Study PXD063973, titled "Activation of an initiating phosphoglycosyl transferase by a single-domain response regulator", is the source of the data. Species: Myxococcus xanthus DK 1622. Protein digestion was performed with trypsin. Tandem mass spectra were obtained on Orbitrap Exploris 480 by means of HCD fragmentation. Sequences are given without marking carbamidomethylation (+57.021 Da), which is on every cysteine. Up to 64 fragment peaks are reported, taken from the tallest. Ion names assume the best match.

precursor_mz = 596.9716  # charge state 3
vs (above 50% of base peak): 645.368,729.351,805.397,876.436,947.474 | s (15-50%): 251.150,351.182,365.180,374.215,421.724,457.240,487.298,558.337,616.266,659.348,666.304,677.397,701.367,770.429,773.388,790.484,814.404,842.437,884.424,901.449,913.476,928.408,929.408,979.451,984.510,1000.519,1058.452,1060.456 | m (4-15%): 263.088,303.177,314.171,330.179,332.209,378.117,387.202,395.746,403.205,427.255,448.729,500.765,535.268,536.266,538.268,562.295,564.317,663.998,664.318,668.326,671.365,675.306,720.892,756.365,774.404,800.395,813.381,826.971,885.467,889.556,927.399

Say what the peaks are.
303.177 is y2; 374.215 is y3; 487.298 is y4; 558.337 is y5; 645.368 is y6; 805.397 is y7; 403.205 is y7++; 876.436 is y8; 947.474 is y9; 773.388 is y14++; 616.266 is b5; 729.351 is b6; 365.180 is b6++; 842.437 is b7; 421.724 is b7++; 913.476 is b8; 457.240 is b8++; 984.510 is b9; 448.729 is b8-NH3++

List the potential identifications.
SREENLLAACSALAQR
Confidence in the match: very strong
Lower-ranked matches: none
Likely also present: HIVVDLIVQNPSKDGR (3+, m/z 597.34): 251.150 is b2; 562.295 is y5; 564.317 is b5; 659.348 is y6; 677.397 is b6; 790.484 is b7; 889.556 is b8; 901.449 is y8; 1000.519 is y9